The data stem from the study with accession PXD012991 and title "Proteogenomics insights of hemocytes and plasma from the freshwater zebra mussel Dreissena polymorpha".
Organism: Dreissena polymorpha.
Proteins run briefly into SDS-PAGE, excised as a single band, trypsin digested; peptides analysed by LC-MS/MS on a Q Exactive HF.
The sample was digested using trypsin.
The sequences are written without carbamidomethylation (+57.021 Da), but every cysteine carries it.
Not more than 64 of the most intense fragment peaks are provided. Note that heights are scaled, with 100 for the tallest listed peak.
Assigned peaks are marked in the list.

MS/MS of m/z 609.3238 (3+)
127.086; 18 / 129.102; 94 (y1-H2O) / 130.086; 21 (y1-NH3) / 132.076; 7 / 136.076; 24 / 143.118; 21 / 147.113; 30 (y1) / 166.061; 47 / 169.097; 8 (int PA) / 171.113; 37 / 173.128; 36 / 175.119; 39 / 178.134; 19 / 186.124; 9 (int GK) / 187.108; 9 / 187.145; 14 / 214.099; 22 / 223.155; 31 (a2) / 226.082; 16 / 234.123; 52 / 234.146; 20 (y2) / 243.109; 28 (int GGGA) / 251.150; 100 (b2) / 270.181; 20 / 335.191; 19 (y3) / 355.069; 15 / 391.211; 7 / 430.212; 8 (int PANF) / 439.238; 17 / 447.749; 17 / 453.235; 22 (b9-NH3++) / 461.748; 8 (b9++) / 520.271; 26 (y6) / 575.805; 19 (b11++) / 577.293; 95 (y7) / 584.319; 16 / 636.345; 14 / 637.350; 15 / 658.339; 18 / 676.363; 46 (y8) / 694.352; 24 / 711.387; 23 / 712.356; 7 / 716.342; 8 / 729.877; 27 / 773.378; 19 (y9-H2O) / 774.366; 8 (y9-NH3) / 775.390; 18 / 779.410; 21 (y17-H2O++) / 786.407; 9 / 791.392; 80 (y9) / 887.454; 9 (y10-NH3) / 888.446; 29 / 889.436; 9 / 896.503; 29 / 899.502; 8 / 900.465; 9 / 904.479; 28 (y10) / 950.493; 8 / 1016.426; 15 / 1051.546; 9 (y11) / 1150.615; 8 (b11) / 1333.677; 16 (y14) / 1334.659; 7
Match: LHGGKPANFLDVGGGATSK
ID confidence: 0.99
Chemical formula: C80H128N24O25
Monoisotopic mass: 1824.9482 Da
Precursor error: +0.7 ppm